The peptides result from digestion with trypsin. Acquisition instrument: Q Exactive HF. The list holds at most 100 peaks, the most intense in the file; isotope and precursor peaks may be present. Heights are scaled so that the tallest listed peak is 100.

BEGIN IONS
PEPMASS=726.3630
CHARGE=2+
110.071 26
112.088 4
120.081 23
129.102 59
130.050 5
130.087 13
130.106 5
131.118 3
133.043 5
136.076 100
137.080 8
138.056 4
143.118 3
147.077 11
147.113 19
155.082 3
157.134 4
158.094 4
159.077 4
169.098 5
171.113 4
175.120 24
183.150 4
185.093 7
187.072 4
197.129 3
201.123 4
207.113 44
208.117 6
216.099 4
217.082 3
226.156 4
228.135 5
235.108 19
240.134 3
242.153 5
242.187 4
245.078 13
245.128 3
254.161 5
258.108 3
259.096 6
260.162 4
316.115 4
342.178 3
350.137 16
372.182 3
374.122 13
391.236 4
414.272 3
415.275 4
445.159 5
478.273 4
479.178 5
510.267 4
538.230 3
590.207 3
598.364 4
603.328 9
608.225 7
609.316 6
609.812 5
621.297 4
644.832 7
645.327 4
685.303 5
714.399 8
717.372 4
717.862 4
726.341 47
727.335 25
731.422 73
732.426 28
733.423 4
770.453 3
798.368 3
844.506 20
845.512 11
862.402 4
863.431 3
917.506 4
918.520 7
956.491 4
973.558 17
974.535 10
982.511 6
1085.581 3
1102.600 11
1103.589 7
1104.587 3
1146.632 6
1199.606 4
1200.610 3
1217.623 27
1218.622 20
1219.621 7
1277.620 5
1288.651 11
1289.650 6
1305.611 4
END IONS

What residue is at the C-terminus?
Lysine [K].

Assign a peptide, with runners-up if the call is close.
YADEEIPRSPFK 99%

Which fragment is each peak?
[(147.113, "y1"), (391.236, "y3"), (478.273, "y4"), (731.422, "y6"), (844.506, "y7"), (973.558, "y8"), (1102.600, "y9"), (1217.623, "y10"), (609.316, "y10++"), (1288.651, "y11"), (644.832, "y11++"), (235.108, "b2"), (350.137, "b3"), (479.178, "b4"), (608.225, "b5"), (1305.611, "b11"), (129.102, "y1-H2O"), (130.087, "y1-NH3"), (714.399, "y6-NH3"), (1085.581, "y9-NH3"), (1199.606, "y10-H2O"), (590.207, "b5-H2O"), (207.113, "a2"), (1277.620, "a11"), (717.372, "prec-H2O++"), (717.862, "prec-NH3++"), (159.077, "internal AD-CO"), (185.093, "internal SP"), (187.072, "internal AD"), (217.082, "internal DE-CO"), (245.078, "internal DE"), (245.128, "internal PF"), (254.161, "internal PR"), (259.096, "internal EE"), (316.115, "internal ADE"), (374.122, "internal DEE"), (445.159, "internal ADEE"), (112.088, "imm R-NH3"), (120.081, "imm F"), (136.076, "imm Y"), (130.106, "y1-H2O M+1"), (137.080, "imm Y M+1"), (208.117, "a2 M+1"), (609.812, "y10++ M+1"), (732.426, "y6 M+1"), (733.423, "y6 M+2"), (845.512, "y7 M+1"), (1200.610, "y10-H2O M+1"), (1218.622, "y10 M+1"), (1219.621, "y10 M+2"), (1289.650, "y11 M+1")]

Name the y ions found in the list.
y1, y3, y4, y6, y7, y8, y9, y10 and y11.